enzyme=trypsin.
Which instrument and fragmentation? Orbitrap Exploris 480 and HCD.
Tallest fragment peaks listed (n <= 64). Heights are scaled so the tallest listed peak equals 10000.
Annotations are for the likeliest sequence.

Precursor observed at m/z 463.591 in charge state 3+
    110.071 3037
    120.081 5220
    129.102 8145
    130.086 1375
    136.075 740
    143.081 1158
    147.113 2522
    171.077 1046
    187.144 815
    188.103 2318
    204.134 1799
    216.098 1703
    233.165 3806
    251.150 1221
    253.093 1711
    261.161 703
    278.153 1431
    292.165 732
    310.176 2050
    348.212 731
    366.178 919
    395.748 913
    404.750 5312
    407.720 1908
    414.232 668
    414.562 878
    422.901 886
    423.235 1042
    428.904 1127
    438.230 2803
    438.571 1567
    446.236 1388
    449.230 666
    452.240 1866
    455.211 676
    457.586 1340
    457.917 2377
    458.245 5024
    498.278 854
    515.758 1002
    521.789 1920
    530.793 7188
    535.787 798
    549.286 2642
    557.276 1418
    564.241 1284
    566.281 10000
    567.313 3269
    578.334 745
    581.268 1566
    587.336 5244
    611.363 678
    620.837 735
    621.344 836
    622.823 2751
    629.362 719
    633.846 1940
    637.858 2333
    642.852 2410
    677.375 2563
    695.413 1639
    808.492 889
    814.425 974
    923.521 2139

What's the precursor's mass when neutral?
1387.751 Da, the result of (m/z minus 1.00728) times 3.

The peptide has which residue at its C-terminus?
Lysine, K.

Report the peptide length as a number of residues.
11 residues in total.

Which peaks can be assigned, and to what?
* 147.113 = y_1
* 310.176 = y_2
* 567.313 = y_4
* 695.413 = y_5
* 348.212 = y_5++
* 808.492 = y_6
* 404.750 = y_6++
* 923.521 = y_7
* 530.793 = y_8++
* 587.336 = y_9++
* 637.858 = y_10++
* 216.098 = b_2
* 581.268 = b_5
* 129.102 = y_1-H2O
* 130.086 = y_1-NH3
* 292.165 = y_2-H2O
* 395.748 = y_6-H2O++
* 521.789 = y_8-H2O++
* 578.334 = y_9-H2O++
* 564.241 = b_5-NH3
* 188.103 = a_2
* 457.586 = p-H2O+++
* 457.917 = p-NH3+++
* 366.178 = int(LHN(+0.98))
* 110.071 = imm H
* 136.075 = imm Y

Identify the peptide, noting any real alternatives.
NTLHN(+0.98)LKEKYK (99%)

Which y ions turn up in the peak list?
y1, y2, y4, y5, y6, y7, y8, y9 and y10.

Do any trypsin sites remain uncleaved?
2, C-terminal to K7 and K9.

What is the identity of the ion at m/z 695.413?
m/z 695.413 = y_5; the last 5 residues (KEKYK), charge 1+.

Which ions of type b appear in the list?
b2 and b5.